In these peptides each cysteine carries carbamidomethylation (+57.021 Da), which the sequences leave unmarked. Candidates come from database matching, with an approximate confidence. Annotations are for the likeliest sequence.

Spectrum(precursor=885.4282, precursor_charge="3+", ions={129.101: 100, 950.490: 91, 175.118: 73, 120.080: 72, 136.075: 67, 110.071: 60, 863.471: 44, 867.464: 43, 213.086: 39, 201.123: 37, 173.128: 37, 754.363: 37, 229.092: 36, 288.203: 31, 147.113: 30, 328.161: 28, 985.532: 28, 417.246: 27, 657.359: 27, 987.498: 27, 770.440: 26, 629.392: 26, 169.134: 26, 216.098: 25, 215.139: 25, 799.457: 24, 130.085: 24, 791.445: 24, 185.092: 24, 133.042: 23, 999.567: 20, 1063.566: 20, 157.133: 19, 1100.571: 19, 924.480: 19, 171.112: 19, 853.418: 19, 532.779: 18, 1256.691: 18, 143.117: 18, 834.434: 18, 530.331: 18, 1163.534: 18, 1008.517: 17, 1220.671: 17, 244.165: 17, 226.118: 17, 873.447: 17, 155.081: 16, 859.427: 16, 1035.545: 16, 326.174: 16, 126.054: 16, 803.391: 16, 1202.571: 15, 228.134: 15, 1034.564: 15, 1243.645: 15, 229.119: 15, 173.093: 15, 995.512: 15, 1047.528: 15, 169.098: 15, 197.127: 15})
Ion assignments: y8 950.490 | y1 175.118 | y7 863.471 | y2 288.203 | y3 417.246 | b6 657.359 | b9 987.498 | b7 770.440 | y5 629.392 | imm C(cam) 133.042 | y9 1063.566 | b10 1100.571 | y4 530.331 | y11-CH4SO 1243.645 | b3^2 173.093
Call: TKDLQAICGISCDELSSM[Oxidation]VLELR
Confidence: 90%
Modifications: oxidation on M18; Calculated mass: 2653.2761 Da; Explained intensity: 27%; Bonds covered: 13 of 22; Protein: Thrombospondin-1 (THBS1, P07996); Organism: Homo sapiens; Order not fixed by the main ion series: T1-D3, L4-A6, C8-G9, S11-E14, S17-M18

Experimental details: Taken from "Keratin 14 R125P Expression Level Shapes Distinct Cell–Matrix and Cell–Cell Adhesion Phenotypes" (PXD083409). Taxonomy: Homo sapiens. The sample: material: integrin adhesion complexes from keratinocytes; time: 72 h culture; extract: DTBP-crosslinked integrin adhesion complex isolation, in-gel trypsin digestion. Digestion enzyme: trypsin. Instrument | Q Exactive HF.